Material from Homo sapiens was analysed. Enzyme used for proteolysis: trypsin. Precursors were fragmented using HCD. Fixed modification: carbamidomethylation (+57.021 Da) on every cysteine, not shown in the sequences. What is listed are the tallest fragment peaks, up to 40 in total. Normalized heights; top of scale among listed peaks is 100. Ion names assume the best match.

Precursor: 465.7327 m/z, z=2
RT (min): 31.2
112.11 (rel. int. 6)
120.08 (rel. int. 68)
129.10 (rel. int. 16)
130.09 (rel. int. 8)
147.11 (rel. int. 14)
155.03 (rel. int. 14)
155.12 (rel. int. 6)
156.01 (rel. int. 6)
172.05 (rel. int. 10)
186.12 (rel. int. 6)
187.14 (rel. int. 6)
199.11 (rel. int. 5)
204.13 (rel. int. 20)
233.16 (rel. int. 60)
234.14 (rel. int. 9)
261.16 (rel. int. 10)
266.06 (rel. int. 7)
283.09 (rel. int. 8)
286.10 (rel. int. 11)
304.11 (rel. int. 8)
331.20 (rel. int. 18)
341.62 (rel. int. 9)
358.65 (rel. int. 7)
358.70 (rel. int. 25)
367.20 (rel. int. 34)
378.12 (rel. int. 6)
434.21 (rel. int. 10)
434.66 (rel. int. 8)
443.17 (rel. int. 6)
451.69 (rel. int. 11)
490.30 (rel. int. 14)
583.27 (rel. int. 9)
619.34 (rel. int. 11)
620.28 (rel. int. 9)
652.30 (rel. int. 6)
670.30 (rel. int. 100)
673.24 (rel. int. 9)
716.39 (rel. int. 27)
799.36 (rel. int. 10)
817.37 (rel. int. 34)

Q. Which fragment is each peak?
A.
m/z 147.11: y1
m/z 204.13: y2
m/z 367.20: y3
m/z 583.27: y5
m/z 670.30: y6
m/z 817.37: y7
m/z 261.16: b2
m/z 129.10: y1-H2O
m/z 130.09: y1-NH3
m/z 186.12: y2-H2O
m/z 652.30: y6-H2O
m/z 799.36: y7-H2O
m/z 233.16: a2
m/z 286.10: internal SSQ(+0.98)-H2O
m/z 304.11: internal SSQ(+0.98)
m/z 120.08: F immonium

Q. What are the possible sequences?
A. LFSSQ(+0.98)YGK
Estimated confidence: confident
Other possibilities: none close

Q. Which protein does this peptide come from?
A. RanBP2-like and GRIP domain-containing protein 3 (RGPD3, A6NKT7), residues 1003 to 1010; the same sequence is also encoded elsewhere (other genes: 1).

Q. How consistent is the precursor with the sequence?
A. Compared with the calculated m/z (465.7320), the error amounts to +1.5 ppm.

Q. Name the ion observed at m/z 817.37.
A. That's y7 at m/z 817.37, in other words the last 7 residues (FSSQYGK), charge 1+.